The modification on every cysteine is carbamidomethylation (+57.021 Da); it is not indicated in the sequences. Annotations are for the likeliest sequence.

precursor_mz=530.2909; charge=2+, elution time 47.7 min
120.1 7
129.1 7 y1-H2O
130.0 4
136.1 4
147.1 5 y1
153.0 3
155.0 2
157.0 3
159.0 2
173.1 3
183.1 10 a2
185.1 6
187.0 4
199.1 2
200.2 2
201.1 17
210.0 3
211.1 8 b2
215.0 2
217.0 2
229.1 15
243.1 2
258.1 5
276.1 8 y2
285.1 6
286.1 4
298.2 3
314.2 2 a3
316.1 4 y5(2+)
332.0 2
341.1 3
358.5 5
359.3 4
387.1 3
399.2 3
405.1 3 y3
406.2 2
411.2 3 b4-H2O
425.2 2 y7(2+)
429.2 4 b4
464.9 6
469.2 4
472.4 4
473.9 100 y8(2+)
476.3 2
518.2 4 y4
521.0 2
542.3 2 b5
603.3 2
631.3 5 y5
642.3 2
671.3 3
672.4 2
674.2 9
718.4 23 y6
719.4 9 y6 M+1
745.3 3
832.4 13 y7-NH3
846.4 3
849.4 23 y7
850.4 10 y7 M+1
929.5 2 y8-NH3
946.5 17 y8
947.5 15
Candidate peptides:
1. LPMSLLEEK [0.99]
Theoretical neutral mass: 1058.5682 Da | Mass error: -0.9 ppm | Bonds covered: 8 of 8 | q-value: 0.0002 | From protein: Nucleolar GTP-binding protein 2 (NOG2, P53742) | Residues: 113-121 | Measured neutral mass: 1058.567 Da | Residues the ladder does not order: none

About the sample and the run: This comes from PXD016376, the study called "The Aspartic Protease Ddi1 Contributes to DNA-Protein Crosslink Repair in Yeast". This sample is of Saccharomyces cerevisiae origin. Sample details: material: chromatin fraction. Proteins were cut into peptides with trypsin. For these measurements the instrument was Orbitrap Fusion and fragmentation was done by HCD. MS2 resolution: low (0.5 m/z tolerance).